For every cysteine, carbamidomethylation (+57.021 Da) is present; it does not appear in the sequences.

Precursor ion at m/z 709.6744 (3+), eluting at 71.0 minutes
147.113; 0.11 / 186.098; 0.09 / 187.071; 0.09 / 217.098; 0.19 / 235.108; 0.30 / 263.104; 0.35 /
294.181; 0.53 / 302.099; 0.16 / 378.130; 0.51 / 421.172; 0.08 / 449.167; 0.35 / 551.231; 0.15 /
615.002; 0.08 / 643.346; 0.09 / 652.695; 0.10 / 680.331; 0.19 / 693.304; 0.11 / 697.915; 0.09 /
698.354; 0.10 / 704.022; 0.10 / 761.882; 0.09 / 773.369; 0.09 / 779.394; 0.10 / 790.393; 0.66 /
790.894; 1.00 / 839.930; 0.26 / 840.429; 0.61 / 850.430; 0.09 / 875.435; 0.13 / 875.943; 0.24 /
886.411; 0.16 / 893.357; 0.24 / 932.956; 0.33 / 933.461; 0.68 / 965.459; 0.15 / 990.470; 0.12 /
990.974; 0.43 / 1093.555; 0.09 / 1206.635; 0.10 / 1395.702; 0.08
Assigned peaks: y1 at 147.113; y2 at 294.181; y6 at 680.331; y7 at 779.394; y8 at 850.430; y9 at 965.459; y10 at 1093.555; y11 at 1206.635; y14^2 at 761.882; y15^2 at 790.393; y16^2 at 839.930; y18^2 at 932.956; y19^2 at 990.470; b2 at 263.104; b3 at 378.130; b4 at 449.167; a2 at 235.108; a4 at 421.172; int DA at 187.071; int DDA at 302.099; y15^2 13C at 790.894; y18^2 13C at 933.461
Rank 1: FDDAVGQGMLKDAVEAADFK 99%
PTMs: none
Formula: C93H143N23O32S
Theoretical neutral mass: 2125.9990 Da
Precursor mass error: +1.1 ppm
Explained intensity: 67%
Bonds covered: 14 of 19
Protein match: Leucyl aminopeptidase LAP (LAP, S8GHV2)
Residues whose order the peaks leave open: Q7-M9, E15-D18

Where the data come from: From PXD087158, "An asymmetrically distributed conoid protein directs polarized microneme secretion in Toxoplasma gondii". The sample is from Toxoplasma gondii ME49. Proximity-labelling proteomics in Toxoplasma gondii to map protein neighbourhoods of the inner conoid. CF5-TurboID samples were compared with cytosolic TurboID controls, and N- and C-terminal ICAT TurboID fusions were compared with matching controls, with two to three biological replicates each. Sample details: extract: streptavidin enrichment of biotinylated proteins, in-gel tryptic digest. The protein sample was treated with trypsin for digestion.